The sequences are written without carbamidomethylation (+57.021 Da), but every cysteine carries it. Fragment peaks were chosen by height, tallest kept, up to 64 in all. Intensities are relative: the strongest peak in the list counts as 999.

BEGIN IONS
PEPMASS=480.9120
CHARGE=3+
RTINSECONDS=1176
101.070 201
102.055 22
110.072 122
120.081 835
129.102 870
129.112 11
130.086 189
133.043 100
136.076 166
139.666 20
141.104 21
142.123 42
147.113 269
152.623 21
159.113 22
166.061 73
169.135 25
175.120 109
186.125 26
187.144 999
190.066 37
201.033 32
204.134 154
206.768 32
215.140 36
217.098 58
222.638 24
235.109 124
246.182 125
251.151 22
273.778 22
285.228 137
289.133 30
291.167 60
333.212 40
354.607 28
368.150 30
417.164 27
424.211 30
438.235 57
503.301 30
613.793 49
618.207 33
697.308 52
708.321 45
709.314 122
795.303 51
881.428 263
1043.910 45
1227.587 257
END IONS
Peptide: TLGCKGEKEFSGK
Probability: 99%
Modifications: only the fixed ones; Theoretical neutral mass: 1439.7079 Da; Mass error: +4.4 ppm; Intensity explained: 67%; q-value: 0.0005
Labelled peaks: [(147.113, "y1 +K"), (204.134, "y2 +G"), (291.167, "y3 +S"), (438.235, "y4 +F"), (881.428, "y8"), (613.793, "y11 2+ +GCK"), (215.140, "b2 +TL"), (129.102, "y1-H2O"), (130.086, "y1-NH3"), (186.125, "y2-H2O"), (187.144, "a2"), (217.098, "int. FS-H2O"), (235.109, "int. FS"), (289.133, "int. CK"), (102.055, "imm E"), (120.081, "imm F"), (133.043, "imm C(cam)")]

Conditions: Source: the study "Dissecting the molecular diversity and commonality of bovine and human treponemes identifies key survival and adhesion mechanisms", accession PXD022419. The sample: material: cell pellet. Digestion enzyme: trypsin. Mass spectrometer: Q Exactive.